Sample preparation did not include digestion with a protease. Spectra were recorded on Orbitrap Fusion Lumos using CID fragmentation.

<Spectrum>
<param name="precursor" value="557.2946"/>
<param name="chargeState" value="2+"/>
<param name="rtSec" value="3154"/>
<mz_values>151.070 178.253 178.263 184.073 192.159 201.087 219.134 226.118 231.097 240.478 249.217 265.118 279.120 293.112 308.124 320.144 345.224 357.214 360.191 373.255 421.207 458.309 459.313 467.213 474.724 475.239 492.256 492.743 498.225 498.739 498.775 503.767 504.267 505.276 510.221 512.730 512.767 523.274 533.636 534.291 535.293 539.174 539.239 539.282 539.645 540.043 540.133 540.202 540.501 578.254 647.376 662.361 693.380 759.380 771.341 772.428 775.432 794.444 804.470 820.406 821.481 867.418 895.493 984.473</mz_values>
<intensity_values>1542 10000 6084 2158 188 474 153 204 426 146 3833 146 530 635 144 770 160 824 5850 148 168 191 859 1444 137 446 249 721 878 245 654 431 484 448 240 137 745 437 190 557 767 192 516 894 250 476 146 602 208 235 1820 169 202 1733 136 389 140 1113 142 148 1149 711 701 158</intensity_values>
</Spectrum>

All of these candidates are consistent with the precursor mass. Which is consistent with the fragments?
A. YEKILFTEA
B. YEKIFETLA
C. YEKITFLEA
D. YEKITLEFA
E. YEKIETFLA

Option A.

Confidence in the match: confident
Interpreted peaks: 201.087 -> y2-H2O | 265.118 -> a2 | 293.112 -> b2 | 320.144 -> y3 | 421.207 -> b3 | 467.213 -> y4 | 503.767 -> b8-H2O²⁺ | 504.267 -> b8-H2O²⁺+i | 512.767 -> b8²⁺ | 534.291 -> b4 | 647.376 -> b5 | 693.380 -> y6 | 794.444 -> b6 | 821.481 -> y7 | 895.493 -> b7